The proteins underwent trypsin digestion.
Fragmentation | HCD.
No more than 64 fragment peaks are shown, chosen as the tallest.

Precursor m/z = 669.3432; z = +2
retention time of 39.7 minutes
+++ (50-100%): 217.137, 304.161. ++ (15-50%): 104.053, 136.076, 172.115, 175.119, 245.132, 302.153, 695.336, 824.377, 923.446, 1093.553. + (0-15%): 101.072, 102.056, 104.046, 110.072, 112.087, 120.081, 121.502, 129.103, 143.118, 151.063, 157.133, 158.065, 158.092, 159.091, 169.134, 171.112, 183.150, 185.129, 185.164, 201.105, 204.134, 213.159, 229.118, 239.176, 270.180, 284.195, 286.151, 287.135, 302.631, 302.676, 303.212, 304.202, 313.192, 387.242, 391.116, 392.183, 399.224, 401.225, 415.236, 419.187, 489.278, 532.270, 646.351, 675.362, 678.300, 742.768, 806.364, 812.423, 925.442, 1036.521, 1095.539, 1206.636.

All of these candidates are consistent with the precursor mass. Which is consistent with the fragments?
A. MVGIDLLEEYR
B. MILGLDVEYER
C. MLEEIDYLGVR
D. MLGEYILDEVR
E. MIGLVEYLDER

Candidate E.

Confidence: almost certain, 99%
Identified fragments:
102.056  immonium E
104.053  immonium M
112.087  immonium R-NH3
136.076  immonium Y
143.118  IG-CO internal
158.092  y1-NH3
171.112  IG internal
175.119  y1
185.164  LV-CO internal
213.159  LV internal
217.137  a2
229.118  VE internal
245.132  b2
270.180  GLV internal
284.195  IGL internal
286.151  y2-H2O
287.135  y2-NH3
302.153  b3
304.161  y2
387.242  a4
392.183  VEY internal
399.224  GLVE internal
415.236  b4
419.187  y3
532.270  y4
695.336  y5
806.364  y6-H2O
824.377  y6
923.446  y7
1036.521  y8
1093.553  y9
1206.636  y10